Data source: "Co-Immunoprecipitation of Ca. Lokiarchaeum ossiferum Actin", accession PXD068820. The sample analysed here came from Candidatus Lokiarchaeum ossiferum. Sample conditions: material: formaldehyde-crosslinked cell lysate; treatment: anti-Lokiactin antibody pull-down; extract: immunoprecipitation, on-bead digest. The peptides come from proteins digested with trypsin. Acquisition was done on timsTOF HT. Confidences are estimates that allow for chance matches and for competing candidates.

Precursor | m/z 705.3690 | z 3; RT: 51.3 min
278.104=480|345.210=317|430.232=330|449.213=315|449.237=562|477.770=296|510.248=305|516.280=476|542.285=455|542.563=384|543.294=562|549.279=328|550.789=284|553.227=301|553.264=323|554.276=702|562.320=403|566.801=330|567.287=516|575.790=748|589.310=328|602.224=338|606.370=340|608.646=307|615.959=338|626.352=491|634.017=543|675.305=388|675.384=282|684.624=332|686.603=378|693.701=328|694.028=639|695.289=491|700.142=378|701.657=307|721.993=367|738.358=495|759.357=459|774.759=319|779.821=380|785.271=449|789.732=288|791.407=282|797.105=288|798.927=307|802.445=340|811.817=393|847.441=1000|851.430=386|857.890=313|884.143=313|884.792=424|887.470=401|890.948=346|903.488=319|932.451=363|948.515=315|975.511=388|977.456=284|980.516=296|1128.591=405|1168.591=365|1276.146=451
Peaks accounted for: 449.237 is y4, 562.320 is y5, 847.441 is y8, 980.516 is b9, 1168.591 is b11, 575.790 is b11-H2O^2, 975.511 is b19-H2O^2
Suggested sequence: SLETHILEGSTVGDILSQSK
Estimated confidence: 90%
Monoisotopic mass: 2113.0903 Da | Mass error: -2.4 ppm | Matched intensity: 15% | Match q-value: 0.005 | Measured neutral mass: 2113.085 Da